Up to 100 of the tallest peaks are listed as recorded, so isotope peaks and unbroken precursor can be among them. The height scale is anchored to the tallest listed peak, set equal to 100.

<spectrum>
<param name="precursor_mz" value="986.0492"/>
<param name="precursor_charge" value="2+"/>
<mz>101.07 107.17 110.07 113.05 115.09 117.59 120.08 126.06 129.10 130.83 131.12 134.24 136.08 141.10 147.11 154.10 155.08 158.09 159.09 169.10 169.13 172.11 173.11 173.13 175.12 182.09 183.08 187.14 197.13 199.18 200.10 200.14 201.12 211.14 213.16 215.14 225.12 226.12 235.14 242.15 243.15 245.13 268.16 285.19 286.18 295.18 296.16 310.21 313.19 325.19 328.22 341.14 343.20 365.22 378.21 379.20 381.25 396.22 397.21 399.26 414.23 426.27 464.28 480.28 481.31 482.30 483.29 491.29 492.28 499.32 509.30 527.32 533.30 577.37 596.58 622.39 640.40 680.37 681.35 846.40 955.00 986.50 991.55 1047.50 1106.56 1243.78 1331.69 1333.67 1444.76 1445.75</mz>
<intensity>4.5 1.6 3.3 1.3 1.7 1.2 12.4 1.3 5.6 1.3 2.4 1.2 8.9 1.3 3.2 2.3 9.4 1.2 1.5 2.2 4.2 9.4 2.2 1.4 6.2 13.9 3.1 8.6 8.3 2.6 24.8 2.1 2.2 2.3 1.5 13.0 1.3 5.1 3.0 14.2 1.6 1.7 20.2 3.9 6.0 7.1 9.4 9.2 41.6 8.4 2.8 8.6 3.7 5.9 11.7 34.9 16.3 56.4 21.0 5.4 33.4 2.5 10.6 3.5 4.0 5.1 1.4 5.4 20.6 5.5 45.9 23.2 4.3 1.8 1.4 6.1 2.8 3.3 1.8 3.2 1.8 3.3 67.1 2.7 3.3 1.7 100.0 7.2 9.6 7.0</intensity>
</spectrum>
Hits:
  QAITIIPQDPTLFSGTIR (confidence 0.99)
Mods: none
Error: +0.1 ppm
Backbone bonds with an ion: 9 of 17
Source protein: Bile acid-transporting ATPase (DASC09_014720, A0AAV5QHP5)
Position in protein: 1466-1483
Interpreted peaks: 1331.69 y_12 | 991.55 y_9 | 396.22 b_4-H2O | 509.30 b_5-H2O | 313.19 b_3 | 414.23 b_4 | 200.10 b_2 | 527.32 b_5 | 397.21 b_4-NH3 | 268.16 internal AIT-H2O | 182.09 b_2-H2O | 215.14 internal IT | 120.08 F immonium | 1444.76 y_13 | 296.16 b_3-NH3 | 172.11 a_2 | 310.21 internal ITI-H2O | 187.14 internal IT-CO | 341.14 internal PQD | 197.13 internal IT-H2O | 295.18 b_3-H2O | 175.12 y_1 | 622.39 b_6-H2O | 286.18 internal AIT | 499.32 a_5 | 399.26 internal AITI | 226.12 internal PQ | 101.07 a_1 | 533.30 y_5 | 285.19 a_3 | 680.37 y_6 | 183.08 b_2-NH3 | 640.40 b_6 | 328.22 internal ITI | 211.14 internal IP | 173.11 a_2 13C | 158.09 y_1-NH3

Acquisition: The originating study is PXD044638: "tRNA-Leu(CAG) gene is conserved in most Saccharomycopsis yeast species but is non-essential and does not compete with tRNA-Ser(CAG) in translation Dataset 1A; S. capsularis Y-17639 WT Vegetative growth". The sample was sourced from Saccharomycopsis capsularis. Experimental condition: strain: NRRL Y-17639; genotype: wild type; material: cells; medium: YPD agar; time: vegetative growth, 3 days. Digestion: trypsin. Mass spectrometer used: Q Exactive. The peak lists were processed by MaxQuant, which moves fragments of known charge to their 1+ m/z.